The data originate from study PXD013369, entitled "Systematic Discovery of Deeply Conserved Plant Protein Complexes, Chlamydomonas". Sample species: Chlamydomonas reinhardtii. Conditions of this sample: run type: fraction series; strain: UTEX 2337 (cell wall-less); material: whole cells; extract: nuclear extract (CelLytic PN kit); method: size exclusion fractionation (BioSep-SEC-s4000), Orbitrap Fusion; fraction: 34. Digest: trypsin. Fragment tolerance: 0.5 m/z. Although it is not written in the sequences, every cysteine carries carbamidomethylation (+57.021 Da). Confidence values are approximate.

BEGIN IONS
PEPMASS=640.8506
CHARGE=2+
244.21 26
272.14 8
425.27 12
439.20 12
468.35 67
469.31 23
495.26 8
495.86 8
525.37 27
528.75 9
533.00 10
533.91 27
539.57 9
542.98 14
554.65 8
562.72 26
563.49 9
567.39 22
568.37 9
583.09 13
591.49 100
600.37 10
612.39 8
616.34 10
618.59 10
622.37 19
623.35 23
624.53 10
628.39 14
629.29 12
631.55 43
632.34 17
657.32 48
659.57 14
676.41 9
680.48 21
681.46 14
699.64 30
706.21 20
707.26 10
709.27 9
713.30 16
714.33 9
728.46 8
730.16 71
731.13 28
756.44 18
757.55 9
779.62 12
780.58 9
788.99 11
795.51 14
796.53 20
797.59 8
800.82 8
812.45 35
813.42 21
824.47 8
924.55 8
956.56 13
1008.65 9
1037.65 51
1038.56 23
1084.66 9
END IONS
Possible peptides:
  VPQCSALPAIPK (confident, 99%)
Mods: only the fixed ones | Formula: C57H97N15O16S | Backbone bonds with an ion: 7 of 11 | From protein: Putative copper assimilation accessory protein (CTR3, A8IAT7) | Neutral mass: 1279.687 Da
Explained peaks:
mz,ion
244.21,y2
525.37,y5
796.53,y8
956.56,y9
1084.66,y10
542.98,y10²⁺
591.49,y11²⁺
756.44,b7
924.55,b9
1037.65,b10
468.35,b4-NH3
728.46,a7
631.55,parent-H2O²⁺
469.31,b4-NH3 M+1
757.55,b7 M+1
797.59,y8 M+1
1038.56,b10 M+1